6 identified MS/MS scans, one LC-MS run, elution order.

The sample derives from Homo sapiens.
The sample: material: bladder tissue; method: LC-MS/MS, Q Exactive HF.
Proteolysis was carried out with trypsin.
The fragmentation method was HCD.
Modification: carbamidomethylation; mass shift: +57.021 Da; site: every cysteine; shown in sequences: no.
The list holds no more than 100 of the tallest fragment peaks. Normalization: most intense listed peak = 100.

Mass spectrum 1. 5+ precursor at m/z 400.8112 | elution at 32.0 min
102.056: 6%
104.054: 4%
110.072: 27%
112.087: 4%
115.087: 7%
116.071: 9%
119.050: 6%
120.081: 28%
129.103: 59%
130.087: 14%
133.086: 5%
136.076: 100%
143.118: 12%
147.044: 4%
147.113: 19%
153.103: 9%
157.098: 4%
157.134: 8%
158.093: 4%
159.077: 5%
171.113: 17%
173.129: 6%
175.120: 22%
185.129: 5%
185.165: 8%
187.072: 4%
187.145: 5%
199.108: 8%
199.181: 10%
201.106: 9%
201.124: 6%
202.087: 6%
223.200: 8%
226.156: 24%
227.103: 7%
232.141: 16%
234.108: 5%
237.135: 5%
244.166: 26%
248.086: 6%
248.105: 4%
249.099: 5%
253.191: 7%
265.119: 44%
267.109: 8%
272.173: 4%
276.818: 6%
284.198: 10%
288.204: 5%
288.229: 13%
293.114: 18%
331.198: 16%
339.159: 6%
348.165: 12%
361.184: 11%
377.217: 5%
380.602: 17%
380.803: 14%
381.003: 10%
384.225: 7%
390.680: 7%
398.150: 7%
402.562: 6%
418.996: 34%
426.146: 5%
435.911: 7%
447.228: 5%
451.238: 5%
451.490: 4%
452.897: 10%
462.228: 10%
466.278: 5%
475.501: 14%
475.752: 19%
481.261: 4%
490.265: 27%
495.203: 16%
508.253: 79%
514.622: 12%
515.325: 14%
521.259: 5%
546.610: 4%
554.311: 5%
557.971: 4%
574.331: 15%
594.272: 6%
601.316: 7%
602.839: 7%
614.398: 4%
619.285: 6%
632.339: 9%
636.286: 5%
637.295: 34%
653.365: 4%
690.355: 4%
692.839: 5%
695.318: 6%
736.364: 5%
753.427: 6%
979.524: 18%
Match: TPMEHVTPKPETHLASPK (99%)
Elemental formula: C88H142N24O27S
Calculated monoisotopic mass: 1999.0197 Da
Bonds covered: 12 of 17
Protein match: Ubiquitin carboxyl-terminal hydrolase 19 (USP19, O94966)
Taxon: Homo sapiens
Peak assignments: {"immonium E": 102.056, "immonium M": 104.054, "immonium H": 110.072, "y1-18": 129.103, "y1-17": 130.087, "y1": 147.113, "y3-18^2+": 157.098, "a2": 171.113, "b2": 199.108, "y2-18": 226.156, "y2": 244.166, "y3": 331.198, "b6-18^2+": 339.159, "b6^2+": 348.165, "y7^2+": 377.217, "y17^5+": 380.602, "y17^5+ iso1": 380.803, "y17^5+ iso2": 381.003, "y4-18": 384.225, "MEH internal": 398.150, "y12^3+": 435.911, "y9-18^2+": 481.261, "y9^2+": 490.265, "PMEH internal": 495.203, "y14^3+": 514.622, "y5": 515.325, "y10^2+": 554.311, "PMEHV internal": 594.272, "y16^3+": 601.316, "y11^2+": 602.839, "y12^2+": 653.365, "PKPETH internal": 690.355, "b6": 695.318, "y7": 753.427, "y9": 979.524}

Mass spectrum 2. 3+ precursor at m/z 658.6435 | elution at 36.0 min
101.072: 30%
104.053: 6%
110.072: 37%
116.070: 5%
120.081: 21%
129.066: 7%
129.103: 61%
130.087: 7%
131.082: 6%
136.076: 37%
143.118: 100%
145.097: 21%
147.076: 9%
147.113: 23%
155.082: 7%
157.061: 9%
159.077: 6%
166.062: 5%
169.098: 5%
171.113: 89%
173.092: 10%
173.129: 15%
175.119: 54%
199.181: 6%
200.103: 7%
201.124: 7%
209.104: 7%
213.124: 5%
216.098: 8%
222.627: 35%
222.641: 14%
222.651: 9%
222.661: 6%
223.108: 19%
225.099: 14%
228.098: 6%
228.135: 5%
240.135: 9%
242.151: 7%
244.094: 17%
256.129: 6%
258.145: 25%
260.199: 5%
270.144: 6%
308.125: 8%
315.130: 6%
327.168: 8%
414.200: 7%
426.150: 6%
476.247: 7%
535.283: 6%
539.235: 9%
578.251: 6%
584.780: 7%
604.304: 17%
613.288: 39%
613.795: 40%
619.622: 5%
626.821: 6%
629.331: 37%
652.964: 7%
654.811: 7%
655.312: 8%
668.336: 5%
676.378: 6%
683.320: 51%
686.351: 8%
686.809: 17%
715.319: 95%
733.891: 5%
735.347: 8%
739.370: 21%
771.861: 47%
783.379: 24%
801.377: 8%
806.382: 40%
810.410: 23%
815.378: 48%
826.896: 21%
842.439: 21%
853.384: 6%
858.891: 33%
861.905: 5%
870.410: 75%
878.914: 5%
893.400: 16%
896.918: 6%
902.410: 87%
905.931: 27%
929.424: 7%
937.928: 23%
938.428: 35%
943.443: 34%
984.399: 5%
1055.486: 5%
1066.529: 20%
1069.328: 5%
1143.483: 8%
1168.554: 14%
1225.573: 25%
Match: VASSSLGM[Oxidation]GPQHAMQTAER (99%)
Elemental formula: C79H132N26O29S2
Calculated monoisotopic mass: 1972.9095 Da
Bonds covered: 14 of 18
Protein match: DNA topoisomerase 3-beta-1 (TOP3B, O95985)
Taxon: Homo sapiens
Peak assignments: {"immonium Q": 101.072, "immonium M": 104.053, "immonium H": 110.072, "AS-28 internal": 131.082, "a2": 143.118, "TA-28 internal": 145.097, "GP internal": 155.082, "AS internal": 159.077, "b2": 171.113, "TA internal": 173.092, "SL-28 internal": 173.129, "y1": 175.119, "SL internal": 201.124, "HA internal": 209.104, "b3-18": 240.135, "b3": 258.145, "b4-18": 327.168, "b5-18": 414.200, "y4": 476.247, "b12^2+": 584.780, "y5": 604.304, "y11^2+": 613.288, "y11^2+ iso1": 613.795, "precursor-17^3+": 652.964, "y12-64^2+": 654.811, "y12-64^2+ iso1": 655.312, "y13-64^2+": 683.320, "y12^2+": 686.809, "y13^2+": 715.319, "y6": 735.347, "y14^2+": 771.861, "y15-64^2+": 783.379, "y15^2+": 815.378, "y16-64^2+": 826.896, "y16^2+": 858.891, "y17-64^2+": 870.410, "y17-18^2+": 893.400, "y17^2+": 902.410, "y18-64^2+": 905.931, "y18-17^2+": 929.424, "y18^2+": 937.928, "y18^2+ iso1": 938.428, "y8": 943.443, "y11": 1225.573}

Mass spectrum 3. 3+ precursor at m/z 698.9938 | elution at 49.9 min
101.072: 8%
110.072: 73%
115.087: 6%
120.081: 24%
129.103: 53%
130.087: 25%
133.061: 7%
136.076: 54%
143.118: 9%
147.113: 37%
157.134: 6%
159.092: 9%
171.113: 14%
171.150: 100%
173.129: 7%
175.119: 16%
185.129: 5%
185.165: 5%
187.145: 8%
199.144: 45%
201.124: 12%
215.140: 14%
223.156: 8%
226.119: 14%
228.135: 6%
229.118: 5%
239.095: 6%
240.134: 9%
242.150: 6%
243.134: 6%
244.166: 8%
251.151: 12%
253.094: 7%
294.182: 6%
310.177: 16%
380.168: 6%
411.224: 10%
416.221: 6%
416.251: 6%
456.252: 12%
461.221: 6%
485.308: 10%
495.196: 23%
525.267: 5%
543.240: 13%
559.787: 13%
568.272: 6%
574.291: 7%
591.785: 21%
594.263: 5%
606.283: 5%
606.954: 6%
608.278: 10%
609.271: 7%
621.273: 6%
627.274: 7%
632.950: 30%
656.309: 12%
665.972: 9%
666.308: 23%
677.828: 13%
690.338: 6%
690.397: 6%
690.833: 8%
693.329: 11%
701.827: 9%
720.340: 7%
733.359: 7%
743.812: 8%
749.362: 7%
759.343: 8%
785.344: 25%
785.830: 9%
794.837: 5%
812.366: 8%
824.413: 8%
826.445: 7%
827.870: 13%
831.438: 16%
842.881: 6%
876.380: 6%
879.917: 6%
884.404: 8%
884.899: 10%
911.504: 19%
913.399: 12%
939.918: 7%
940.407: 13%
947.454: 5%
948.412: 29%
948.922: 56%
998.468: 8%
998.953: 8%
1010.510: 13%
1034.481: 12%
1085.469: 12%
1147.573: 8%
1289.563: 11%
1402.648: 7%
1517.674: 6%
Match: VVAGNHDIGFHYEMNTYK (99%)
Elemental formula: C94H135N25O28S
Calculated monoisotopic mass: 2093.9629 Da
Bonds covered: 16 of 17
Protein match: Metallophosphoesterase 1 (MPPE1, Q53F39)
Taxon: Homo sapiens
Peak assignments: {"immonium H": 110.072, "immonium F": 120.081, "y1-18": 129.103, "y1-17": 130.087, "immonium Y": 136.076, "VA-28 internal": 143.118, "y1": 147.113, "VA internal": 171.113, "a2": 171.150, "b2": 199.144, "DI-28 internal": 201.124, "VAG internal": 228.135, "DI internal": 229.118, "HD internal": 253.094, "y2": 310.177, "AGNH internal": 380.168, "y3": 411.224, "y4": 525.267, "y8^2+": 543.240, "b11^2+": 574.291, "y15^3+": 609.271, "y16^3+": 632.950, "y5": 656.309, "y17^3+": 665.972, "b7": 693.329, "y11^2+": 701.827, "b13^2+": 720.340, "y12^2+": 759.343, "y6": 785.344, "y13^2+": 827.870, "b15^2+": 842.881, "y14-17^2+": 876.380, "b16-18^2+": 884.404, "y14^2+": 884.899, "y15^2+": 913.399, "y16-18^2+": 939.918, "y16-17^2+": 940.407, "y7": 948.412, "y16^2+": 948.922, "b10": 1010.510, "y8": 1085.469, "b11": 1147.573, "y10": 1289.563, "y11": 1402.648, "y12": 1517.674}

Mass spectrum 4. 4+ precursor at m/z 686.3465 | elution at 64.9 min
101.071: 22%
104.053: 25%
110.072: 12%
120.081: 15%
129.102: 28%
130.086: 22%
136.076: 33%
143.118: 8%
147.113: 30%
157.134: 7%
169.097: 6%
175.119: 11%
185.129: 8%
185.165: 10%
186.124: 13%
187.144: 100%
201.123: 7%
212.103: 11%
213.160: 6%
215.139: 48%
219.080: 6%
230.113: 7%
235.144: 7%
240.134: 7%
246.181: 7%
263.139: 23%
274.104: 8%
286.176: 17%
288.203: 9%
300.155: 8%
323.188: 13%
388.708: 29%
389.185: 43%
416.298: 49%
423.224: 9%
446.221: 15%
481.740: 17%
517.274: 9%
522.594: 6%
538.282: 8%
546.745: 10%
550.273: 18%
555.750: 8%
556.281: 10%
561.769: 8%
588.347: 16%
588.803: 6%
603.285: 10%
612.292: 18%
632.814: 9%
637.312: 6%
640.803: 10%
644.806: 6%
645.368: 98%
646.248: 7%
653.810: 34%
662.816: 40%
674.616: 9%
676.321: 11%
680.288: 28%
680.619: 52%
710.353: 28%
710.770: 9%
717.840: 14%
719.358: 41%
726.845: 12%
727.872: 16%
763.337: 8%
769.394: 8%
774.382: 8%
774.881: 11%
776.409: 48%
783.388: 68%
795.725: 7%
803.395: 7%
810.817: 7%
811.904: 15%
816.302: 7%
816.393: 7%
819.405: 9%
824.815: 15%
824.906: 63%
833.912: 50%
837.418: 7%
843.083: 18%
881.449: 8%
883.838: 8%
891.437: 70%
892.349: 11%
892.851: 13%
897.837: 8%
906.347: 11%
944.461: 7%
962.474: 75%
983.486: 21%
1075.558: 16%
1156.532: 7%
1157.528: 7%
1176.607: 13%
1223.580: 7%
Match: TLAAHDRDNQTTLQTLADMGGDLRK with an M+1 precursor (90%)
Elemental formula: C112H189N37O41S
Calculated monoisotopic mass: 2740.3562 Da
Bonds covered: 16 of 24
Protein match: Probable E3 ubiquitin-protein ligase HERC1 (HERC1, Q15751)
Taxon: Homo sapiens
Peak assignments: {"immonium Q": 101.071, "immonium M": 104.053, "immonium H": 110.072, "y1-18": 129.102, "y1-17": 130.086, "y1": 147.113, "LA-28 internal": 157.134, "LA internal": 185.129, "a2": 187.144, "QT-18 internal": 212.103, "b2": 215.139, "QT internal": 230.113, "b3": 286.176, "LAD internal": 300.155, "y6^2+": 323.188, "y7^2+": 388.708, "y3": 416.298, "y8^2+": 446.221, "y9^2+": 481.740, "b14^3+": 522.594, "y10^2+": 538.282, "b15^3+": 556.281, "b10^2+": 561.769, "y5": 588.347, "y11^2+": 588.803, "b11-18^2+": 603.285, "b11^2+": 612.292, "y6": 645.368, "b12-18^2+": 653.810, "b12^2+": 662.816, "b13-18^2+": 710.353, "b13^2+": 719.358, "b14-18^2+": 774.382, "b14-17^2+": 774.881, "y7": 776.409, "b14^2+": 783.388, "y21^3+": 795.725, "y22^3+": 819.405, "b15-18^2+": 824.906, "b15^2+": 833.912, "y23^3+": 843.083, "b16-18^2+": 881.449, "y8": 891.437, "y9-18": 944.461, "y9": 962.474, "b18^2+": 983.486, "y10": 1075.558, "y11": 1176.607, "b11": 1223.580}

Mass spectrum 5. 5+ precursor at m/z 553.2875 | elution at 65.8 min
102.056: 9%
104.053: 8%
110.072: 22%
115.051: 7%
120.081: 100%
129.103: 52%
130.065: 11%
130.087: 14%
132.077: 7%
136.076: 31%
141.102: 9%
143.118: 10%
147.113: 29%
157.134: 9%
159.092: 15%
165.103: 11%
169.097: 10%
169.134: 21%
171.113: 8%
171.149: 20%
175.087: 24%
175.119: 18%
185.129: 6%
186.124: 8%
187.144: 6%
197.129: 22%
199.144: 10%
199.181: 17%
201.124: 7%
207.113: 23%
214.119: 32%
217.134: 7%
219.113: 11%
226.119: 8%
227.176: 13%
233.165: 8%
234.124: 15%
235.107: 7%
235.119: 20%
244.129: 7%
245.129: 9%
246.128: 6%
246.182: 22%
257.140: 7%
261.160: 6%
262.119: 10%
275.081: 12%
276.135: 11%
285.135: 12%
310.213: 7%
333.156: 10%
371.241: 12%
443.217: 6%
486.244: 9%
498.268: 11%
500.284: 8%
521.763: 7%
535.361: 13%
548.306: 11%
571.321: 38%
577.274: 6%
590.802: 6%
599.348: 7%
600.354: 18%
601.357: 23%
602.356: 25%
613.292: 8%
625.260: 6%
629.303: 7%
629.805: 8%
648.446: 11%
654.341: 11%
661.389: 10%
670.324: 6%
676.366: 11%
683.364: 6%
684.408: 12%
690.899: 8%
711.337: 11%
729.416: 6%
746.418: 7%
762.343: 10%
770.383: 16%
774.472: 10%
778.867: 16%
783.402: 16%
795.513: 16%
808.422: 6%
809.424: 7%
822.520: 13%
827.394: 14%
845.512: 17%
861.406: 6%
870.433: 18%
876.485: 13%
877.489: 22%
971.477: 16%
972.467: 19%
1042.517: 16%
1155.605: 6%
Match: GGVVNCLEPHPHLPVLATSGLDHDVK with an M+1 precursor (85%); or something else (15%)
Elemental formula: C121H193N35O37S
Calculated monoisotopic mass: 2760.4017 Da
Bonds covered: 12 of 25
Protein match: DDB1- and CUL4-associated factor 8 (DCAF8, Q5TAQ9)
Taxon: Homo sapiens
Peak assignments: {"immonium E": 102.056, "immonium H": 110.072, "b2": 115.051, "y1-18": 129.103, "y1-17": 130.087, "y1": 147.113, "a3": 186.124, "b3": 214.119, "y2": 246.182, "y9^2+": 486.244, "y4": 498.268, "y10^2+": 521.763, "y5": 613.292, "y13^2+": 676.366, "y7": 783.402, "y8": 870.433, "y9": 971.477, "y10": 1042.517, "y11": 1155.605}

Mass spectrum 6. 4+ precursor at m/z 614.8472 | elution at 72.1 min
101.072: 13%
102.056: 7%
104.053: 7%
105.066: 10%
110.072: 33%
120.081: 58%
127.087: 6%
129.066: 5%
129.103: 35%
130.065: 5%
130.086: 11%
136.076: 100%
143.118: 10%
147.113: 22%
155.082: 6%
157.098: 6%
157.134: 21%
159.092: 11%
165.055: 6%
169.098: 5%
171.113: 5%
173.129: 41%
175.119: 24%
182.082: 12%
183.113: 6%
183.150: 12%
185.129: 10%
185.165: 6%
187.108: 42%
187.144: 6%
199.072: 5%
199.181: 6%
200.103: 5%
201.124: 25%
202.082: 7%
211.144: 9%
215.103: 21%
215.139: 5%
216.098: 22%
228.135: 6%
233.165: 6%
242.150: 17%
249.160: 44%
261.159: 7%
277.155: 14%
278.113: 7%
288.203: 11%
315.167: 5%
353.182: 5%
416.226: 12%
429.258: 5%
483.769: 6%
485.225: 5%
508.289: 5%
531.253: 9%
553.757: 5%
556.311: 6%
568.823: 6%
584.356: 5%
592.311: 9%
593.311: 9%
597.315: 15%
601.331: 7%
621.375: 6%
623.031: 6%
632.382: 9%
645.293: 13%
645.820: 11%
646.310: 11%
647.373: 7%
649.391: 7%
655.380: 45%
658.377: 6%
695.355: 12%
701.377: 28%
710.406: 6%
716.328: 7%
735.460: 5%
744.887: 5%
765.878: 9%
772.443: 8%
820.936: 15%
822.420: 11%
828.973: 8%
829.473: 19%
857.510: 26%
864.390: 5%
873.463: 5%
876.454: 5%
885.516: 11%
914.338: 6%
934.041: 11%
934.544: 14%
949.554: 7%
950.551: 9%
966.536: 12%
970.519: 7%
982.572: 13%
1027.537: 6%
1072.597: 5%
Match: YISQPPLLLDVHIHKPMLNAR with an M+1 precursor (90%)
Elemental formula: C113H183N31O28S
Calculated monoisotopic mass: 2454.3570 Da
Bonds covered: 10 of 20
Protein match: ER degradation-enhancing alpha-mannosidase-like protein 3 (EDEM3, Q9BZQ6)
Taxon: Homo sapiens
Peak assignments: {"immonium Q": 101.072, "immonium M": 104.053, "immonium H": 110.072, "immonium Y": 136.076, "y1": 175.119, "a2": 249.160, "b2": 277.155, "y8^2+": 483.769, "y16^3+": 623.031, "PPLLLD internal": 649.391, "y17^3+": 655.380, "y11^2+": 658.377, "y6": 701.377, "y14^2+": 828.973, "y7": 829.473, "y15^2+": 885.516, "y16^2+": 934.041, "y16^2+ iso1": 934.544, "y8": 966.536, "y17^2+": 982.572}